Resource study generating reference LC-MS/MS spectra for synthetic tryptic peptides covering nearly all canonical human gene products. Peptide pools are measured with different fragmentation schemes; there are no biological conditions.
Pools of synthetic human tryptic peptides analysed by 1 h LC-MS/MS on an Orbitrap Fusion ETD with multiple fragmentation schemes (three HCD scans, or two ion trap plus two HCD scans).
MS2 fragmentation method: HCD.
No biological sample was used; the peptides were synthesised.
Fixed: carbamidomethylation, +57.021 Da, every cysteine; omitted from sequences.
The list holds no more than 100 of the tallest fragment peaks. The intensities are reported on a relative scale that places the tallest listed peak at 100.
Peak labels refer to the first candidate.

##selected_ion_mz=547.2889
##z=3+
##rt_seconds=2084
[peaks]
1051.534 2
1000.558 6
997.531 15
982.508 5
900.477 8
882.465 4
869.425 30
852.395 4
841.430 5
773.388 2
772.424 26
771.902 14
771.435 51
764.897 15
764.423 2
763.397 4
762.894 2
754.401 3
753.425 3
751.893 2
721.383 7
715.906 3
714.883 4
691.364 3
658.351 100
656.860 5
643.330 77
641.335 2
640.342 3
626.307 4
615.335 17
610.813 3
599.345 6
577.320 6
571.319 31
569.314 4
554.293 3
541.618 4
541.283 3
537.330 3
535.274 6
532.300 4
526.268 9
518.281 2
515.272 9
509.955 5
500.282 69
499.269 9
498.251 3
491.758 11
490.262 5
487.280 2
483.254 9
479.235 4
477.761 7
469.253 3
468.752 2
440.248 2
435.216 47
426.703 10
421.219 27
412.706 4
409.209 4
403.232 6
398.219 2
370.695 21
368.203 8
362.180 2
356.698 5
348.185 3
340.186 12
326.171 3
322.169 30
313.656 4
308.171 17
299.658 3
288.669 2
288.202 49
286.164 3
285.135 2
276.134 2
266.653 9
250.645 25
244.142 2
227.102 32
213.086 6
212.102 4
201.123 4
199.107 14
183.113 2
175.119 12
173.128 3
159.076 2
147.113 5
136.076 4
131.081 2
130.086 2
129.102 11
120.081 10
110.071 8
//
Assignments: 658.351 is y6+, 643.330 is b5+, 500.282 is y4+, 771.435 is y7+, 288.202 is y2+, 435.216 is b7++, 227.102 is internal PE, 571.319 is y5+, 322.169 is b5++, 869.425 is b7+, 250.645 is y4++, 370.695 is b6++, 615.335 is a5+, 997.531 is y9+, 771.902 is y13++, 199.107 is internal PE-CO, 175.119 is y1+, 340.186 is internal PEL, 491.758 is b8++, 426.703 is b7-NH3++, 120.081 is imm(F), 483.254 is y4-NH3+, 526.268 is b9-H2O++, 515.272 is b4+, 499.269 is y9++, 368.203 is b3+, 900.477 is y8+, 535.274 is b9++, 403.232 is y3+, 213.086 is internal PD, 490.262 is y9-H2O++, 841.430 is a7+, 982.508 is b8+, 882.465 is y8-H2O+, 201.123 is internal LS, 714.883 is y12++, 763.397 is y13-NH3++, 313.656 is b5-NH3++, 852.395 is b7-NH3+, 541.618 is precursor-NH3+++, 626.307 is b5-NH3+, 212.102 is b2+, 541.283 is precursor-H2O+++, 326.171 is internal PDL, 640.342 is y6-H2O+, 554.293 is y5-NH3+, 173.128 is internal LS-CO, 286.164 is y5++, 753.425 is y7-H2O+, 1051.534 is b9-H2O+, 131.081 is internal SA-CO, 487.280 is a4+, 276.134 is internal FQ, 762.894 is y13-H2O++, 183.113 is internal LS-H2O, 159.076 is internal SA, 362.180 is b6-NH3++
Possible identities:
  PNRFQPELSAPDLR - 99%
Modifications: none
Theoretical neutral mass: 1638.8478 Da
Precursor mass error: -1.8 ppm
Matched intensity: 78%
Residues whose order the peaks leave open: none